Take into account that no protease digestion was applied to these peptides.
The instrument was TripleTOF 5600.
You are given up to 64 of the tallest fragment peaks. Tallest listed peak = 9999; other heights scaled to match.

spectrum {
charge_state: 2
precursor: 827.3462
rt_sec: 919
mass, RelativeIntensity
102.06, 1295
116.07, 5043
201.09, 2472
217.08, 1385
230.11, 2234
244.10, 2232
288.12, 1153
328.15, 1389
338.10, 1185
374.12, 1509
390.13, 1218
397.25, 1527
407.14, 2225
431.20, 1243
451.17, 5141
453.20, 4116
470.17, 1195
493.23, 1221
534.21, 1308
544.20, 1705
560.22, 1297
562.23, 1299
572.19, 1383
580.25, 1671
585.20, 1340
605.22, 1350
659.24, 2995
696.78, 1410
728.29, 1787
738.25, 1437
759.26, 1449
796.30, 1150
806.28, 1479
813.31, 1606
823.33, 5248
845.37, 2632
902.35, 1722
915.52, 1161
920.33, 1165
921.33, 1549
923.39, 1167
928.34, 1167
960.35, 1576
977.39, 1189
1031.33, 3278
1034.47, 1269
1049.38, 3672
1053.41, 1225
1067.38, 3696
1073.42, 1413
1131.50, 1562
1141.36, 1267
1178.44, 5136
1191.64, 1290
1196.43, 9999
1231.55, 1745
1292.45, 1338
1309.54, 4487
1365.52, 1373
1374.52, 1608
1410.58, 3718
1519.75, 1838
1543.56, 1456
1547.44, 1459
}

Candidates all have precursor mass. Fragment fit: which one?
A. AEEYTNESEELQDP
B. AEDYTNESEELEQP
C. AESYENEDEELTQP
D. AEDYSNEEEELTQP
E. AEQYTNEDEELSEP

C. b and y ions matched to peaks: 3 for A, 4 for B, 9 for C, 7 for D and 2 for E.

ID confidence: 99%
Interpreted peaks:
116.07,y1
201.09,b2
217.08,internal ES
230.11,internal TQ
288.12,b3
328.15,y3-NH3
374.12,internal EDE
451.17,b4
562.23,b5-H2O
580.25,b5
806.28,b7-NH3
823.33,b7
920.33,b8-H2O
921.33,b8-NH3
1049.38,b9-H2O
1067.38,b9
1178.44,b10-H2O
1196.43,b10
1292.45,b11-NH3
1309.54,b11
1410.58,b12